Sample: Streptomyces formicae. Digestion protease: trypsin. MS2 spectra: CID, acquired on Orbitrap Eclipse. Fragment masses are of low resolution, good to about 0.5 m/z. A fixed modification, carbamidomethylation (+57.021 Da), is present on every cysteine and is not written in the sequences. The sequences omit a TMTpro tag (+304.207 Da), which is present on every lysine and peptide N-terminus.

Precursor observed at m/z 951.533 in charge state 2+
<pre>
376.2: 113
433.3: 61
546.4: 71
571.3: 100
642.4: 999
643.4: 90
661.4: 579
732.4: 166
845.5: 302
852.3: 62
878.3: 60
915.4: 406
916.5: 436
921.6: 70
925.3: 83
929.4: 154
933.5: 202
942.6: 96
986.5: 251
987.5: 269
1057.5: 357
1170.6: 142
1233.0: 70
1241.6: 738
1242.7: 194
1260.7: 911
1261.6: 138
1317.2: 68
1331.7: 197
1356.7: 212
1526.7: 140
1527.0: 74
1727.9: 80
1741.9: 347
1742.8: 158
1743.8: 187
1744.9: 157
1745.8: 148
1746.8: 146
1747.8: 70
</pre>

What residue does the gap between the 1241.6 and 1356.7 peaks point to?
Here the gap is 115.1, a match for aspartate (D) with its residue mass of 115.0.

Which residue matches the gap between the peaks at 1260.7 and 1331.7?
Between the peaks lies a gap of 71.0, matching alanine (A), for which the residue mass is 71.0.

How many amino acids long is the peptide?
It has 17 residues.

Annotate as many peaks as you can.
571.3	y5
642.4	y6 +A
915.4	y9 +GTD
986.5	y10 +A
1057.5	y11 +A
1170.6	y12 +L
1241.6	y13 +A
1356.7	y14 +D
1526.7	y16 +GL
376.2	b1 +A
433.3	b2 +G
546.4	b3 +L
661.4	b4 +D
732.4	b5 +A
845.5	b6 +L
916.5	b7 +A
987.5	b8 +A
1260.7	b11 +GTD
1331.7	b12 +A
1727.9	b16
942.6	prec-H2O^2
1261.6	b11 M+1

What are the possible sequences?
AGLDALAAGTDAPTVVR
Confidence: very high